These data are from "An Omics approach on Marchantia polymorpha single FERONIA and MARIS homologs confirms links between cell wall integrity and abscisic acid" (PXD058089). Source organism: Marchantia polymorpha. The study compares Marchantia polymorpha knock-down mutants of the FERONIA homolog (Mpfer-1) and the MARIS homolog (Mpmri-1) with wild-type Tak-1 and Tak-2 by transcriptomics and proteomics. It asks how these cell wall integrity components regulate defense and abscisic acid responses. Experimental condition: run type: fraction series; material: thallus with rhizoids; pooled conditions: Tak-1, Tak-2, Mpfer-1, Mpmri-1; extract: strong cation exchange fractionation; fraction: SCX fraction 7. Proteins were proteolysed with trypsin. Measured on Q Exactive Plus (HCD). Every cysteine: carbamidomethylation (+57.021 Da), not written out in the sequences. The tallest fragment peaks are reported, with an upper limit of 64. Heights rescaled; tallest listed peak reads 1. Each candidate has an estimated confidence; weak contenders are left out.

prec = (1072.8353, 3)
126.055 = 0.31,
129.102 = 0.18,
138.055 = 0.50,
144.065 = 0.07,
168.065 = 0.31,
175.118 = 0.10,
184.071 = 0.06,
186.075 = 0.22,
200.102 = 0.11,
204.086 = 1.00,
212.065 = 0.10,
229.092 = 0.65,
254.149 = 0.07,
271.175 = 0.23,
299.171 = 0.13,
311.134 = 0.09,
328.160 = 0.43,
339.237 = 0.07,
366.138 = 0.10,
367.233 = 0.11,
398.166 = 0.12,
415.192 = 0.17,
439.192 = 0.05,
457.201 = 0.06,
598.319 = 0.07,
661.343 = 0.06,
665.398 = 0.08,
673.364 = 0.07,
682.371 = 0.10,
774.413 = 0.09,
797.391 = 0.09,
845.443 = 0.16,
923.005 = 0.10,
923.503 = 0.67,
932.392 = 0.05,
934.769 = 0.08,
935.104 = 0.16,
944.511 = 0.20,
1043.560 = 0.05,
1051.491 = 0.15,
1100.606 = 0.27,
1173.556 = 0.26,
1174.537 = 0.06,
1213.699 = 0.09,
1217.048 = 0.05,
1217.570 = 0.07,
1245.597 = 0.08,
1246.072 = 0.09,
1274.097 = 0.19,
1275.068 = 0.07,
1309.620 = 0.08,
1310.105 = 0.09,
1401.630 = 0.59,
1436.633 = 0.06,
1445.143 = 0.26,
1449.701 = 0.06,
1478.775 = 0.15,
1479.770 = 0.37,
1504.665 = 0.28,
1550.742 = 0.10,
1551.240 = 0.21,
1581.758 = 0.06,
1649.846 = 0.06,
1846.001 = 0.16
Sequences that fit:
  NNVSPSAGGSPFPDISGKPSSSFSDDVFGFGR (90%)
Modifications: none
Molecular formula: C141H206N38O49
Monoisotopic mass: 3215.4796 Da
Precursor error: +1.4 ppm
Backbone bonds with an ion: 13 of 31
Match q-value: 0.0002
Order not shown by the fragments: P5-S6, P11-F12, P13-K18, P19-D25, V27-G31
Identified fragments: 175.118: y1; 212.065: b2-NH3; 229.092: b2; 311.134: b3-NH3; 328.160: b3; 398.166: b4-NH3; 415.192: b4; 457.201: internal PSAGGS; 598.319: internal PDISGK; 682.371: y6; 797.391: y7; 1051.491: y20++; 1173.556: y22++; 1217.048: y23++; 1245.597: y24++; 1274.097: y25++; 1309.620: y26++; 1401.630: y28++; 1436.633: y29-NH3++; 1445.143: y29++; 1504.665: y14